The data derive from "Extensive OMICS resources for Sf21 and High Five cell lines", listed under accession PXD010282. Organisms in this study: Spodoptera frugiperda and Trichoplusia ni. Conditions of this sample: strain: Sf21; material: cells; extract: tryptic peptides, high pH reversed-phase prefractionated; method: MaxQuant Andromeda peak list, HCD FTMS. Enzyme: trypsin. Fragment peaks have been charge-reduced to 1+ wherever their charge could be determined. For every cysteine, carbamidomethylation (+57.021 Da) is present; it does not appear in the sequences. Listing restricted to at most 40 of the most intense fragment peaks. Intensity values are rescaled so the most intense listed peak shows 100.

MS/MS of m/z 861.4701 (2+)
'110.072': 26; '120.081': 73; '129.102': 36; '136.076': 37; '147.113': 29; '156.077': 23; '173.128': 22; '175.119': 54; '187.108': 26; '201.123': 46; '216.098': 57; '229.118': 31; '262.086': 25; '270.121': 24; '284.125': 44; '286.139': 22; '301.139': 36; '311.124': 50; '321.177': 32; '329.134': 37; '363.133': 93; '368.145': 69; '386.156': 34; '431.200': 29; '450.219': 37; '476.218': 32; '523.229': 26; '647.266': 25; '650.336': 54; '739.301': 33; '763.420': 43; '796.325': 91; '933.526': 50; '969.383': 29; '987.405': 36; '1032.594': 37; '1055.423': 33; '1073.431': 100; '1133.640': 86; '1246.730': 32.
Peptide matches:
1) TNM(ox)LLTVAVLSIESSK 95%
Modified residues: oxidation on M3 | Calculated monoisotopic mass: 1720.9281 Da | Precursor error: -1.4 ppm | Matched intensity: 36% | Bond coverage: 11 of 15
Fragment ions: 147.113 -> y1, 321.177 -> y3, 450.219 -> y4, 650.336 -> y6, 763.420 -> y7, 933.526 -> y9, 1032.594 -> y10, 1133.640 -> y11, 1246.730 -> y12, 216.098 -> b2, 363.133 -> b3, 476.218 -> b4, 129.102 -> y1-H2O